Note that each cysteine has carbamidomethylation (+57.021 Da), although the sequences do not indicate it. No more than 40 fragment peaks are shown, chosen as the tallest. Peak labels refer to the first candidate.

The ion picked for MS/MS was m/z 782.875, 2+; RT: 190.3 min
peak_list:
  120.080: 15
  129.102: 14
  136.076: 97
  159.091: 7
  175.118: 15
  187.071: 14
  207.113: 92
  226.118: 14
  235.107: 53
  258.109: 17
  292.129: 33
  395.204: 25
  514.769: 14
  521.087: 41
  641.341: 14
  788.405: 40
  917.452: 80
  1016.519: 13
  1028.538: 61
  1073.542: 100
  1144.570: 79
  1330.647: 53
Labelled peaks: 175.118 is y(1) +R | 395.204 is y(3) +YG | 641.341 is y(5) +FV | 788.405 is y(6) +F | 917.452 is y(7) +E | 1016.519 is y(8) +V | 1073.542 is y(9) +G | 1144.570 is y(10) +A | 1330.647 is y(12) +GE | 235.107 is b(2) +AY | 292.129 is b(3) +G | 207.113 is a(2) | 187.071 is GE internal | 258.109 is GEA internal | 120.080 is F immonium | 136.076 is Y immonium
Shortlist:
* AYGEAGVEFFVYGR (prob. 0.99)
Bonds covered: 10 of 13
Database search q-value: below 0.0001
Protein: N-succinylarginine dihydrolase (astB, Q88EI5)
Residues: 185-198
Species: Pseudomonas putida
Observed mass: 1563.735 Da
Residues whose order the peaks leave open: A1-Y2, F10-V11, Y12-G13

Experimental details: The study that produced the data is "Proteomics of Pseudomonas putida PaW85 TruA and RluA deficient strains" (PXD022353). The sample analysed here came from Pseudomonas putida KT2440. Recorded for this sample: strain: PaW85 (KT2440 isogenic); material: whole cells; genotype: truA deletion; medium: M9 glucose + casamino acids; time: mid-log phase. Enzymatic digestion was performed using trypsin. Source instrument: LTQ Orbitrap XL.